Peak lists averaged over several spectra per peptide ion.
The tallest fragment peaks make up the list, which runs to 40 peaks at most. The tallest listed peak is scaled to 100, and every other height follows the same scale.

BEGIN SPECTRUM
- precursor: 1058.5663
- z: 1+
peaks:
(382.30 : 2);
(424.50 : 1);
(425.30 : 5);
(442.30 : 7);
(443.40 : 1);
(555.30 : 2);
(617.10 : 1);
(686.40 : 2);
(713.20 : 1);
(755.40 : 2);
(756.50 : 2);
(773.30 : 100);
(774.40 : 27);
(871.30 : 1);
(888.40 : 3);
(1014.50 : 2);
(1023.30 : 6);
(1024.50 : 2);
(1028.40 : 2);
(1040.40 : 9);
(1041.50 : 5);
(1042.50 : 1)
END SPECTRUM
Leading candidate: AVDSMIPIGR
ID confidence: 99%
Elemental formula: C45H79N13O14S | Matched intensity: 76% | Bonds covered: 3 of 9 | Source protein: ATP synthase subunit alpha (atpA, P0ABB0) | Location: 152-161 | Organism: Escherichia coli | Stretches of unproven order: A1-V2, S4-M5, I6-R10
Identified fragments: 773.30 -> y7, 774.40 -> y7 13C, 1040.40 -> prec-H2O, 888.40 -> y8, 555.30 -> y5

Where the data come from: Sample organism: Escherichia coli. The method of fragmentation was CID. Fragment tolerance: 0.5 m/z.